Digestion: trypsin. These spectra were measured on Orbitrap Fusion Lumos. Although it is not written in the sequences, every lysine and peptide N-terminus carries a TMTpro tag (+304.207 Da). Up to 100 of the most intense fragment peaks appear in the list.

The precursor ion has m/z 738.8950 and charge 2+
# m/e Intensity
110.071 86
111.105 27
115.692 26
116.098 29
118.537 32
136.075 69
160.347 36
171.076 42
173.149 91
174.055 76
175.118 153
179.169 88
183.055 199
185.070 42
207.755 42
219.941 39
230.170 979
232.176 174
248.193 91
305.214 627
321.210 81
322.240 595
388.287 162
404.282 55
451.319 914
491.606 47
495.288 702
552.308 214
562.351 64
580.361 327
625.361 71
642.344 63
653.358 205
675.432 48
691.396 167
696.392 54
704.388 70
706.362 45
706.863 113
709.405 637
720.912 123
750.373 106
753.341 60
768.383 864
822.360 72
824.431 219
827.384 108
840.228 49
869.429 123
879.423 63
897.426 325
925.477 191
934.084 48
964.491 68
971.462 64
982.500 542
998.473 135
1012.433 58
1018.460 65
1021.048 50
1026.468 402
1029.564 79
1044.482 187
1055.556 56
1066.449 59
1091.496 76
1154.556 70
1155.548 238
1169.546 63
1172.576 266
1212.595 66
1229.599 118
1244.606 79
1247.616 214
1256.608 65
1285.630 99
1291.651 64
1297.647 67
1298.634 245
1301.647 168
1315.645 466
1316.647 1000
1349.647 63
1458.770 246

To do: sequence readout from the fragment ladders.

With a charge of 2+, the precursor at m/z 738.8950 amounts to 1475.775 Da as a neutral molecule.

The y-ion series, read from the C-terminus, with a start of 19.018 (water plus a proton):
y1 451.319: +432.301 = K(+304.21)
y2 580.361: +129.042 = E
y3 709.405: +129.044 = E
y4 824.431: +115.026 = D
y5 925.477: +101.046 = T
y6 982.500: +57.023 = G
Gap from the last y ion to MH+: 494.28 = W(+3.99) with the terminal +304.21

Beginning at a proton (1.007), read the b ions from the N-terminus:
b1 495.288: +494.281 = W(+3.99) with the terminal +304.21
b2 552.308: +57.020 = G
b3 653.358: +101.050 = T
b4 768.383: +115.025 = D
b5 897.426: +129.043 = E
b6 1026.468: +129.042 = E
What is left from the last b ion to MH+ less water: 432.30 = K(+304.21)

The assignment is W(kyn)GTDEEK, and calculation gives its mass as 1475.775 Da.

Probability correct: 90%
Fragment annotation: 305.21 = cleaved tag, 451.32 = y1, 495.29 = b1, 552.31 = b2, 562.35 = y2-H2O, 580.36 = y2, 625.36 = a3, 653.36 = b3, 691.40 = y3-H2O, 709.41 = y3, 750.37 = b4-H2O, 768.38 = b4, 824.43 = y4, 869.43 = a5, 879.42 = b5-H2O, 897.43 = b5, 925.48 = y5, 964.49 = y6-H2O, 982.50 = y6, 998.47 = a6, 1026.47 = b6